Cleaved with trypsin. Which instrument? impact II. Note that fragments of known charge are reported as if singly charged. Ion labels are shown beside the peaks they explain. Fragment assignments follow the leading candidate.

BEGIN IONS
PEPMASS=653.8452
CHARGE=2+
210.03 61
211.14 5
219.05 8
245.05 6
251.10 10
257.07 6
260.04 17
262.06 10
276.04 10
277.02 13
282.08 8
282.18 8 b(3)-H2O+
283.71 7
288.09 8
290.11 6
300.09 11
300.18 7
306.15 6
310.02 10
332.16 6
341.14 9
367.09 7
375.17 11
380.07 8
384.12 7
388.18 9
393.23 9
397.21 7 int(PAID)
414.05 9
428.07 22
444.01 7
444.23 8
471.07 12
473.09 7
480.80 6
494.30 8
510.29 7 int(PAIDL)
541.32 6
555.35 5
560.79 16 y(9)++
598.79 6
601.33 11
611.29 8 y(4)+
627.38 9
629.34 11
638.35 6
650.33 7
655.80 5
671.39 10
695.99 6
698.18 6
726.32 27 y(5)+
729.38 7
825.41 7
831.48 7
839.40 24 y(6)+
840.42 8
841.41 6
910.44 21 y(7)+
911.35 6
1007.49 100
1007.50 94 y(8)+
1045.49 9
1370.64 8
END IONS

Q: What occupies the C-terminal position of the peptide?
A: The residue is arginine (R).

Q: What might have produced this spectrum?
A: {"SVIPAIDLYC(cam)R": 0.99}

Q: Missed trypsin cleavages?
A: No missed cleavages.

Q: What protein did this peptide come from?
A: Mitochondrial RNA-splicing protein MRS1 (MRS1, P07266), residues 9 to 19.

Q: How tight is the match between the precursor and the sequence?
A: The calculated value is m/z 653.8448, and the resulting error is +0.6 ppm.

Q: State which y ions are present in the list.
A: y4, y5, y6, y7, y8 and y9.